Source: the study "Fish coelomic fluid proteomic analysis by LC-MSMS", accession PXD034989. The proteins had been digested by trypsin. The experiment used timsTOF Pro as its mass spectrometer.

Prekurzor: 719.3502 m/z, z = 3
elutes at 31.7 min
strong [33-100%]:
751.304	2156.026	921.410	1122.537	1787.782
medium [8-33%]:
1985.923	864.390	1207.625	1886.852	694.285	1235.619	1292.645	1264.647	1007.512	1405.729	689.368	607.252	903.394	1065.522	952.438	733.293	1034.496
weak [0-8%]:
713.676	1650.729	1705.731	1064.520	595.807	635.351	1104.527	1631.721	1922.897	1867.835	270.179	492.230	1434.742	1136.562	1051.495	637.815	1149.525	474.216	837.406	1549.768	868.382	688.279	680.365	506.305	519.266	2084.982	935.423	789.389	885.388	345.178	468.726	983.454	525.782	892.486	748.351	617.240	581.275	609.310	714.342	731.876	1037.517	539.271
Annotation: 492.23 y4; 607.25 y5 +D; 694.29 y6 +S; 751.30 y7 +G; 864.39 y8 +L; 921.41 y9 +G; 1034.50 y10 +L; 1149.53 y11 +D; 1650.73 y15; 1787.78 y16 +H; 1886.85 y17 +V; 1985.92 y18 +V; 2084.98 y19 +V; 270.18 b3 +AVV; 506.31 b5 +VH; 635.35 b6 +E; 892.49 b8 +KE; 1007.51 b9 +D; 1122.54 b10 +D; 1235.62 b11 +L; 1292.65 b12 +G; 1405.73 b13 +L; 731.88 b14 2+ +G; 1549.77 b15 +S; 1922.90 b18 +DEE; 345.18 y3-H2O; 474.22 y4-H2O; 733.29 y7-H2O; 903.39 y9-H2O; 885.39 y16-H2O 2+; 935.42 y17-NH3 2+; 1104.53 b10-H2O; 609.31 b11-H2O 2+; 637.82 b12-H2O 2+; 1207.63 a11; 1264.65 a12; 713.68 prec-NH3 3+; 2156.03 prec
Sequence: AVVVHEKEDDLGLGSDEESK 99%
Elemental formula: C90H146N24O37
Theoretical neutral mass: 2155.0281 Da
Precursor mass error: +0.3 ppm
Intensity explained: 85%
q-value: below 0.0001
Source protein: Superoxide dismutase 3 (A0A8C1SP03)
Neutral mass: 2155.029 Da
Order taken from the database: K7-E8, S19-K20